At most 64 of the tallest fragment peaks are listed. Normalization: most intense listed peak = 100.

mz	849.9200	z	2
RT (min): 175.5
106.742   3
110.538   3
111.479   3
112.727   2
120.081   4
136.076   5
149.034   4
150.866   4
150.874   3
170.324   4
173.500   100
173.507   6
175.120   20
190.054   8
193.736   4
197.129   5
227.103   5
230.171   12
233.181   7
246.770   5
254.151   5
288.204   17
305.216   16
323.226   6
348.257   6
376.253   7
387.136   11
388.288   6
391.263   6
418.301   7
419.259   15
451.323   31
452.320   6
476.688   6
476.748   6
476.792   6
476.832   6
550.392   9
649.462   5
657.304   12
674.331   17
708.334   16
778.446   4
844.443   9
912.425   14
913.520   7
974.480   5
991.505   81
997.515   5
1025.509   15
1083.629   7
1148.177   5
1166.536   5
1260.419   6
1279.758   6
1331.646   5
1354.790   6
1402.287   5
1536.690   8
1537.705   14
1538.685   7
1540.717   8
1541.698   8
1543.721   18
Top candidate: [+304.2071]-AC[+57.0215]GN[+0.9840]FGIPC[+57.0215]ELR
Confidence: firm, 99%
Elemental formula: C66[13C]7H116N18[15N]2O22S2
Theoretical neutral mass: 1697.8190 Da
Mass error: +3.8 ppm
Matched intensity: 38%
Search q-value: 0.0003
Protein's organism: Mus musculus
Neutral mass: 1697.825 Da
Order taken from the database: C2-N4, P8-E10
Fragment matches:
106.742   3 <?>
110.538   3 <?>
111.479   3 <?>
112.727   2 <?>
120.081   4 <immonium F>
136.076   5 <?>
149.034   4 <?>
150.866   4 <?>
150.874   3 <?>
170.324   4 <?>
173.500   100 <?>
173.507   6 <?>
175.120   20 <y1>
190.054   8 <?>
193.736   4 <?>
197.129   5 <?>
227.103   5 <?>
230.171   12 <?>
233.181   7 <?>
246.770   5 <?>
254.151   5 <?>
288.204   17 <y2>
305.216   16 <cleaved tag>
323.226   6 <?>
348.257   6 <a1>
376.253   7 <b1>
387.136   11 <internal PC[+57.0215]E>
388.288   6 <?>
391.263   6 <?>
418.301   7 <?>
419.259   15 <?>
451.323   31 <?>
452.320   6 <?>
476.688   6 <?>
476.748   6 <?>
476.792   6 <?>
476.832   6 <?>
550.392   9 <?>
649.462   5 <?>
657.304   12 <y5-NH3>
674.331   17 <y5>
708.334   16 <b4>
778.446   4 <?>
844.443   9 <y7>
912.425   14 <b6>
913.520   7 <?>
974.480   5 <y8-NH3>
991.505   81 <y8>
997.515   5 <a7>
1025.509   15 <b7>
1083.629   7 <?>
1148.177   5 <?>
1166.536   5 <?>
1260.419   6 <?>
1279.758   6 <?>
1331.646   5 <?>
1354.790   6 <?>
1402.287   5 <?>
1536.690   8 <?>
1537.705   14 <?>
1538.685   7 <?>
1540.717   8 <?>
1541.698   8 <?>
1543.721   18 <?>

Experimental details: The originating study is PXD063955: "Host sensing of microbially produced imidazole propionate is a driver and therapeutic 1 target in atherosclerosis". The analysed material came from Mus musculus. Enzyme: trypsin. The peptide ions were fragmented by HCD; the mass spectrometer was Orbitrap Fusion.